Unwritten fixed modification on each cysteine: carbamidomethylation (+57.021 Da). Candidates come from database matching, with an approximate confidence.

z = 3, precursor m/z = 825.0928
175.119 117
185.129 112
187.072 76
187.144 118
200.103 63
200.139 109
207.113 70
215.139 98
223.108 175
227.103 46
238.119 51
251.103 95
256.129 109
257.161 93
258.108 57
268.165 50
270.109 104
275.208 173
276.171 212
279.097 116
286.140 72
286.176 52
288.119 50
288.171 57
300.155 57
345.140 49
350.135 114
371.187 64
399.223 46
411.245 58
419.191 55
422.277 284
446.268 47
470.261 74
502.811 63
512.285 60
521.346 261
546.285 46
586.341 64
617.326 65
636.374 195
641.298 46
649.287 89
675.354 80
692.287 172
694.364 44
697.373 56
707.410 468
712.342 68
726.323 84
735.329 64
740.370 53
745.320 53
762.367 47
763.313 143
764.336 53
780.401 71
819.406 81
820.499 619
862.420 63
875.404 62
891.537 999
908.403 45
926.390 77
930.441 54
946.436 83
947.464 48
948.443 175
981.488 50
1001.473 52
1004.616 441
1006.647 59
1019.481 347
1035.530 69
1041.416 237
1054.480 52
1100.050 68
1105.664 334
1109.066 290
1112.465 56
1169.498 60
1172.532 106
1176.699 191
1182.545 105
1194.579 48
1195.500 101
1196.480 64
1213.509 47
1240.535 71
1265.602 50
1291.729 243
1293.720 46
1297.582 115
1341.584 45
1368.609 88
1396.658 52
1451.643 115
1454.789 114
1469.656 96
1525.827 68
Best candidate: GAKPGTYSGEAYDATLALADVFKK (near certain)
Monoisotopic mass: 2472.2537 Da
Bond coverage: 17 of 23
Taxon: Frankia alni
Observed mass: 2472.257 Da
Fragment matches: 275.208 [y2] | 422.277 [y3] | 521.346 [y4] | 636.374 [y5] | 707.410 [y6] | 820.499 [y7] | 891.537 [y8] | 446.268 [y8 2+] | 1004.616 [y9] | 502.811 [y9 2+] | 1105.664 [y10] | 1176.699 [y11] | 1291.729 [y12] | 1454.789 [y13] | 1525.827 [y14] | 981.488 [y18 2+] | 1109.066 [y21 2+] | 257.161 [b3] | 512.285 [b6] | 675.354 [b7] | 819.406 [b9] | 948.443 [b10] | 1019.481 [b11] | 1182.545 [b12] | 1297.582 [b13] | 649.287 [b13 2+] | 1368.609 [b14] | 1469.656 [b15] | 735.329 [b15 2+] | 930.441 [b10-H2O] | 1001.473 [b11-H2O] | 1451.643 [b15-H2O] | 726.323 [b15-H2O 2+] | 185.129 [internal LA] | 187.072 [internal GE] | 187.144 [internal TL-CO] | 200.139 [internal AK] | 215.139 [internal TL] | 223.108 [internal YS-CO] | 238.119 [internal PGT-H2O] | 251.103 [internal YS] | 256.129 [internal PGT] | 258.108 [internal GEA] | 268.165 [internal ATL-H2O] | 270.109 [internal DAT-H2O] | 276.171 [internal FK] | 279.097 [internal YD] | 286.140 [internal ADV] | 286.176 [internal ATL] | 288.119 [internal DAT] | 300.155 [internal LAD] | 345.140 [internal SGEA] | 350.135 [internal AYD] | 399.223 [internal LADV] | 419.191 [internal PGTY]

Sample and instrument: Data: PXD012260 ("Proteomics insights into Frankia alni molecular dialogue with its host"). Source organism: Frankia alni ACN14a. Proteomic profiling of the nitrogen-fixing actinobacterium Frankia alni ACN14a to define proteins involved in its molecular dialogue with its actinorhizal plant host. Peptides were generated by digestion with trypsin. The instrument was Q Exactive.